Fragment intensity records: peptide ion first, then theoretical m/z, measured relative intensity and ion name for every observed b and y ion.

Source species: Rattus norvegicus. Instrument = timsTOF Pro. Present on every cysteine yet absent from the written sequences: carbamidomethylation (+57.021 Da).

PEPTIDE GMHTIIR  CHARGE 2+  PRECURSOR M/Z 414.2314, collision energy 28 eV
	502.335 1000 [y4+]
	401.287 852 [y3+]
	288.203 621 [y2+]
	326.128 604 [b3+]
	427.176 580 [b4+]
	639.394 550 [y5+]
	770.434 408 [y6+]
	540.260 130 [b5+]

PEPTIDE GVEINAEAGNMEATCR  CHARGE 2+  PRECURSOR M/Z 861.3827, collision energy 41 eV
	507.234 1000 [y4+]
	784.384 794 [b8+]
	841.405 701 [b9+]
	1086.488 660 [b11+]
	399.224 639 [b4+]
	436.197 619 [y3+]
	767.317 567 [y6+]
	713.346 546 [b7+]
	938.382 536 [y8+]
	584.304 485 [b6+]
	1009.419 402 [y9+]
	1323.542 340 [y12+]
	1138.462 258 [y10+]
	286.140 237 [b3+]
	1209.499 217 [y11+]
	881.360 196 [y7+]
	955.448 186 [b10+]
	636.277 93 [y5+]

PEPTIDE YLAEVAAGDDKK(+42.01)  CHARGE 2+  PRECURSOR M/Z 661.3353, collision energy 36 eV
	746.368 1000 [y7+]
	604.294 587 [y5+]
	845.436 574 [y8+]
	675.331 504 [y6+]
	1045.516 458 [y10+]
	477.234 442 [b4+]
	348.192 366 [b3+]
	277.155 291 [b2+]
	974.479 264 [y9+]
	432.245 224 [y3+]
	718.377 221 [b7+]
	647.340 218 [b6+]
	317.218 205 [y2+]
	576.303 199 [b5+]
	547.272 148 [y4+]
	890.425 135 [b9+]
	1158.600 24 [y11+]

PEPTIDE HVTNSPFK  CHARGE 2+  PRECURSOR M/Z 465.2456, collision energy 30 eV
	693.357 1000 [y6+]
	237.135 761 [b2+]
	452.225 493 [b4+]
	592.309 464 [y5+]
	539.257 427 [b5+]
	391.234 362 [y3+]
	783.378 348 [b7+]
	792.425 196 [y7+]
	478.266 138 [y4+]

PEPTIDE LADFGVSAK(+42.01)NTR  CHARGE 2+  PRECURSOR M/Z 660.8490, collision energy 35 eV
	718.384 1000 [y6+]
	504.245 427 [b5+]
	631.352 418 [y5+]
	300.155 409 [b3+]
	276.167 368 [y2+]
	390.210 359 [y3+]
	560.315 336 [y4+]
	1021.543 323 [y9+]
	874.474 309 [y8+]
	603.314 291 [b6+]
	1136.569 214 [y10+]
	817.453 191 [y7+]
	1207.607 182 [y11+]
	761.383 159 [b8+]

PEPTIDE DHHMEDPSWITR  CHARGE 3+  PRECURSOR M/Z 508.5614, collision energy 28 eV
	389.251 1000 [y3+]
	575.330 897 [y4+]
	662.362 786 [y5+]
	949.347 674 [b8+]
	431.661 600 [b7++]
	390.152 488 [b3+]
	383.135 391 [b6++]
	650.235 391 [b5+]
	325.621 386 [b5++]
	475.177 372 [b8++]
	765.262 274 [b6+]
	276.167 270 [y2+]
	874.442 265 [y7+]
	521.193 233 [b4+]
	1003.484 233 [y8+]
	759.415 209 [y6+]
	253.093 200 [b2+]

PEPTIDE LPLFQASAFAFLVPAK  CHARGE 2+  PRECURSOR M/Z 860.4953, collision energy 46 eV
	218.150 1000 [y2+]
	670.392 513 [b6+]
	315.203 506 [y3+]
	599.355 436 [b5+]
	1306.719 359 [b12+]
	828.461 346 [b8+]
	1050.598 308 [y10+]
	745.461 231 [y7+]
	324.228 218 [b3+]
	1193.635 199 [b11+]
	1249.694 199 [y12+]
	975.530 167 [b9+]
	963.566 83 [y9+]
	892.529 64 [y8+]
	1121.635 58 [y11+]

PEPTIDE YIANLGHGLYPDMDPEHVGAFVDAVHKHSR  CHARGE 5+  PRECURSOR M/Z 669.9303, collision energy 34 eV
	664.364 1000 [y5+]
	417.738 734 [y7++]
	780.413 680 [y14++]
	711.884 672 [y13++]
	950.974 641 [y17++]
	575.319 617 [b5+]
	598.320 617 [y10++]
	939.505 602 [b9+]
	399.210 570 [y3+]
	524.786 555 [y9++]
	662.349 539 [y12++]
	826.421 531 [b8+]
	949.496 492 [y8+]
	277.155 430 [b2+]
	527.305 422 [y4+]
	834.469 352 [y7+]

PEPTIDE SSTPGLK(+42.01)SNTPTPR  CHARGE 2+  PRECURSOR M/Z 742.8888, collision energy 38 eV
	272.172 1000 [y2+]
	772.395 632 [y7+]
	800.415 541 [b8+]
	470.272 449 [y4+]
	571.320 351 [y5+]
	1015.505 330 [b10+]
	713.383 319 [b7+]
	373.219 303 [y3+]
	685.363 303 [y6+]
	1209.659 249 [y11+]
	543.277 243 [b6+]
	1055.584 205 [y9+]
	1213.606 130 [b12+]
	1112.606 119 [y10+]
	942.500 108 [y8+]